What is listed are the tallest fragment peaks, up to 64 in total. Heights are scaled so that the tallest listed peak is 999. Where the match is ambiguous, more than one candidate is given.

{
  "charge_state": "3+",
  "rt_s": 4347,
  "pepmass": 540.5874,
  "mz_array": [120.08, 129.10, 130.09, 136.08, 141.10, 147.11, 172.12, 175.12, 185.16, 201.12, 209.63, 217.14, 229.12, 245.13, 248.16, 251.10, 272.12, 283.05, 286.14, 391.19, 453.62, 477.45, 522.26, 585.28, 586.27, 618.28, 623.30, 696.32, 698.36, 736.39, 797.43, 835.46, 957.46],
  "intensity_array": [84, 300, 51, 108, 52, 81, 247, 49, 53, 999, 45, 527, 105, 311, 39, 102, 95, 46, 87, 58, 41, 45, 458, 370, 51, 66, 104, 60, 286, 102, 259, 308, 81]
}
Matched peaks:
- 175.12: y1
- 391.19: y3
- 585.28: y5
- 698.36: y6
- 797.43: y7
- 957.46: y8
- 618.28: y10(2+)
- 696.32: y12(2+)
- 229.12: b2
- 286.14: b3
- 201.12: a2
- 272.12: internal GVD
- 136.08: immonium Y
Ranked matches: {"DLGVDYC[+57.0215]VIGHSER": "firm"}
Formula: C68H106N20O24S; Calculated monoisotopic mass: 1618.7410 Da; Error: -0.4 ppm; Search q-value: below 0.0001; Protein: Triosephosphate isomerase (tpiA, P27876); Protein's organism: Bacillus subtilis
Probably co-isolated: MLVITPYDK (2+), giving y1 147.11, b2 245.13, y4 522.26, y5 623.30, y6 736.39, y7 835.46

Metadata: Organisms in this study: Escherichia coli and Bacillus subtilis subsp. subtilis 6051-HGW. Conditions of this sample: strain: ATCC 6051; material: cells; medium: Bacillus minimal medium with glucose; treatment: glucose-2-13C labeling; dose: 0% 13C2 glucose (natural abundance). The digestion used trypsin. The peptide ions were fragmented by HCD; the mass spectrometer was Q Exactive Plus.